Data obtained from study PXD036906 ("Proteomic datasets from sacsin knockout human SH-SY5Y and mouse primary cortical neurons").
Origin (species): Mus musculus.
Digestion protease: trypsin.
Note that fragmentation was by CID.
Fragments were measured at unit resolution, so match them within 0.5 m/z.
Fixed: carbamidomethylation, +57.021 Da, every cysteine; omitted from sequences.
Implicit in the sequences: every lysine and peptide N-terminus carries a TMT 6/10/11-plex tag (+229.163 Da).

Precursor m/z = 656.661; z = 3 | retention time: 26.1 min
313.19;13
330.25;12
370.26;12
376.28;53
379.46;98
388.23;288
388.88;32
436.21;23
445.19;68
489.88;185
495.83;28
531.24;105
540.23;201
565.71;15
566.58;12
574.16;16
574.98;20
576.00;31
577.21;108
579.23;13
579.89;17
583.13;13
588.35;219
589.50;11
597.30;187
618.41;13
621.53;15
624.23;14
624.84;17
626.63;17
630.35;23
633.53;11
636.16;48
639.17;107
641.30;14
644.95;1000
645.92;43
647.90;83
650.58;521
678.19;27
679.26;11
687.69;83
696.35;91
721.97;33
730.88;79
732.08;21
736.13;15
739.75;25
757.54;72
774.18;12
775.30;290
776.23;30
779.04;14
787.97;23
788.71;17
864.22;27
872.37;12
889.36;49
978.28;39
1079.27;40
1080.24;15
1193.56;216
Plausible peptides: {"CVSCQNTNPTSNK": 0.99}
PTMs: only the fixed ones; Chemical formula: C73[13C]8H136N22[15N]2O28S2; Share of listed intensity explained: 60%; Backbone bonds with an ion: 9 of 12; Source protein: E3 SUMO-protein ligase RanBP2 (Ranbp2, Q9ERU9); Location: 1366-1378; Neutral mass: 1966.961 Da
What each peak is:
y1 376.28
y5(2+) 388.23
y6-18(2+) 436.21
y6(2+) 445.19
b6(2+) 489.88
y7(2+) 495.83
b7-18(2+) 531.24
b7(2+) 540.23
b3 576.00
y3 577.21
b8-18(2+) 588.35
b8(2+) 597.30
precursor-18(3+) 650.58
y4 678.19
y4+i 679.26
b10(2+) 696.35
b11-18(2+) 730.88
b11(2+) 739.75
y5 775.30
y5+i 776.23
b12-18(2+) 787.97
b5 864.22
y6 889.36
b6 978.28
b7 1079.27
b7+i 1080.24
b8 1193.56